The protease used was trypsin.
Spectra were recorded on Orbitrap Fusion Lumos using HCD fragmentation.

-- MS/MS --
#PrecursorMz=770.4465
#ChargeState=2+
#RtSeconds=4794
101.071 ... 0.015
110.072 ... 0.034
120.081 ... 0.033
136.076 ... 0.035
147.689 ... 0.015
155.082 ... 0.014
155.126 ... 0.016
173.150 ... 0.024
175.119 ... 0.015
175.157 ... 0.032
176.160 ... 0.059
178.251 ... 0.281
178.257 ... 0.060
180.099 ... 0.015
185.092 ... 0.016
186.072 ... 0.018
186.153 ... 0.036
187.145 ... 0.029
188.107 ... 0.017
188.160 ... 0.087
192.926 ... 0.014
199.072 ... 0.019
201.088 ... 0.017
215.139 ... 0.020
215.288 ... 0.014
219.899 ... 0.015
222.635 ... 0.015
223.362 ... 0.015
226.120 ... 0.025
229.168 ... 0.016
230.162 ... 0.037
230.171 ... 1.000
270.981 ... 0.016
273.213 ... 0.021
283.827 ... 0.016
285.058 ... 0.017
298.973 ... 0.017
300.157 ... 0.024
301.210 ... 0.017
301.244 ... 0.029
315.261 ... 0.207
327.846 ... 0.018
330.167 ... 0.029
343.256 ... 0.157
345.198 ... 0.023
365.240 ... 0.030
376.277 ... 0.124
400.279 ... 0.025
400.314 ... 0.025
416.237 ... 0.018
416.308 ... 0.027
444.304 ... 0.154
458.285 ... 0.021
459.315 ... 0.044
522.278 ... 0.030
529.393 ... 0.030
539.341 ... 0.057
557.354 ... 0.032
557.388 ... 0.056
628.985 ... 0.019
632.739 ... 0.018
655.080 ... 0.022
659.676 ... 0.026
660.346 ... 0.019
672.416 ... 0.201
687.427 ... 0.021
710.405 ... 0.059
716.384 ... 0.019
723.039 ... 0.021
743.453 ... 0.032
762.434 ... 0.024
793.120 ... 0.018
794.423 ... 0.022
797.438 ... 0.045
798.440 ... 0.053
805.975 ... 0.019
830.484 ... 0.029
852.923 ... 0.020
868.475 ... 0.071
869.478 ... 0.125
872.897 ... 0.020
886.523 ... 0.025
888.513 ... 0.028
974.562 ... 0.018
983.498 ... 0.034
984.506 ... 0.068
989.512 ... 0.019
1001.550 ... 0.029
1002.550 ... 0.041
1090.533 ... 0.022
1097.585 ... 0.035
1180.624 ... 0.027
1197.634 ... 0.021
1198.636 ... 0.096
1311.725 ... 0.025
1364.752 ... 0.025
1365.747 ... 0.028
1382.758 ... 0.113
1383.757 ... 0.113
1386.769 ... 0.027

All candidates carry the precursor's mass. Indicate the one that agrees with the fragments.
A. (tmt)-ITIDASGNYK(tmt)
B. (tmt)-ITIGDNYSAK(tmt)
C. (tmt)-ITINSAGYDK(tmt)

A

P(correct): 0.99
Peak assignments: whole tag = 230.171, a1 = 315.261, b4 = 672.416, b1 = 343.256, b2 = 444.304, y1 = 376.277, y6 = 868.475, y4 = 710.405, y2 = 539.341, b3 = 557.388, y5 = 797.438, imm. Y = 136.076, y7 = 983.498, b5 = 743.453, a3 = 529.393, b8 = 1001.550, internal TID = 330.167, b6 = 830.484, a2 = 416.308, internal IDA = 300.157, y9 = 1197.634